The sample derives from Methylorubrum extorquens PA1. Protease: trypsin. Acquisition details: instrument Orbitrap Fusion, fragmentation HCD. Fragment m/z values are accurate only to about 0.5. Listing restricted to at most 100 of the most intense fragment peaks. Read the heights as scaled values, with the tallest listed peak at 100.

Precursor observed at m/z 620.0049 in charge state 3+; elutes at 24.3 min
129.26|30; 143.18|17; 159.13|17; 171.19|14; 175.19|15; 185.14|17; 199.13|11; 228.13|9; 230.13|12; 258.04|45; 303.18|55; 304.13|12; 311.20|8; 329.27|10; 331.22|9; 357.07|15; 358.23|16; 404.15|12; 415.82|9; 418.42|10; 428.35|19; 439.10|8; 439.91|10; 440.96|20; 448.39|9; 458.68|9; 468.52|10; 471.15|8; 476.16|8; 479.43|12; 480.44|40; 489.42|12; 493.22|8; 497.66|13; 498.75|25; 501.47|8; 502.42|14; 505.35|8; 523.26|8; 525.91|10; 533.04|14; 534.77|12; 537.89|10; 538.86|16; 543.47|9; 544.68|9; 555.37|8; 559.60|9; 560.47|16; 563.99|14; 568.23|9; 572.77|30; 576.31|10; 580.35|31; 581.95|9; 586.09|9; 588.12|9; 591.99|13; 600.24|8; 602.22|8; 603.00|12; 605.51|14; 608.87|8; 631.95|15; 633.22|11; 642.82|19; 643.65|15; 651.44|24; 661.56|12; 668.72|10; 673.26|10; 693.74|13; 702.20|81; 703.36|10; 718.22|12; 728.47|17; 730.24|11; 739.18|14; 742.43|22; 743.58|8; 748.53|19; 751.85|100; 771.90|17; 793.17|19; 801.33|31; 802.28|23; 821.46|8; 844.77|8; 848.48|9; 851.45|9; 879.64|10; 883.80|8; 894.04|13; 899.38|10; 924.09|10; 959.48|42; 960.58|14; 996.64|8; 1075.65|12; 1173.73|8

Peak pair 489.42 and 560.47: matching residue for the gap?
Peak-to-peak difference 71.05; matches alanine (A), residue mass 71.04.

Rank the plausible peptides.
TGVVVTKVDPNSTAADKR
Probability: 99%
Could also be: none

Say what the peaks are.
159.13 -> b2; 175.19 -> y1; 230.13 -> a3; 258.04 -> b3; 303.18 -> y2; 357.07 -> b4; 418.42 -> y3; 480.44 -> y9++; 489.42 -> y4; 498.75 -> b10++; 537.89 -> y10++; 560.47 -> y5; 651.44 -> y12++; 702.20 -> y13++; 748.53 -> y7; 751.85 -> y14++; 801.33 -> y15++; 899.38 -> b9; 959.48 -> y9; 960.58 -> y9 isotope; 996.64 -> b10; 1173.73 -> y11

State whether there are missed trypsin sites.
2, located after K7 and K17.

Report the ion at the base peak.
At m/z 751.85 the ion is y14++, which denotes the last 14 residues (VTKVDPNSTAADKR), charge 2+.